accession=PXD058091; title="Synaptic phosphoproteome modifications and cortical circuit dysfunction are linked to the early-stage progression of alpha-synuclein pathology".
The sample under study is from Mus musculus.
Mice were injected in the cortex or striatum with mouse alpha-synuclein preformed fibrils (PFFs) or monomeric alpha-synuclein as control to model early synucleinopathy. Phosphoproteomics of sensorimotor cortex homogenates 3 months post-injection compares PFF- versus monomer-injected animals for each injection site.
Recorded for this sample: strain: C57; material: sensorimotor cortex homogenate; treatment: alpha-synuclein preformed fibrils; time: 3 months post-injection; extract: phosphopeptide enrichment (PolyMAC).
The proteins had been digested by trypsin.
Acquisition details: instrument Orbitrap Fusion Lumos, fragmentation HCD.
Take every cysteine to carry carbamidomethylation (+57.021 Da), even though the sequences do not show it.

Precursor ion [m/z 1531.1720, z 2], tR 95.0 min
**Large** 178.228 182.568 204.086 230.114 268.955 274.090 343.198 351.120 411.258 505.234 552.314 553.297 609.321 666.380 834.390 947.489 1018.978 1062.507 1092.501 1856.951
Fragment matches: y4 at 505.234, y7 at 834.390, y8 at 947.489, y9 at 1062.507, b2 at 230.114, b3 at 343.198, b5-H2O at 552.314, b5-NH3 at 553.297, b6-NH3 at 666.380
Peptide call: QTLINIPALNDS[+79.9663]DS[+79.9663]EVEDISEIESNR - 60%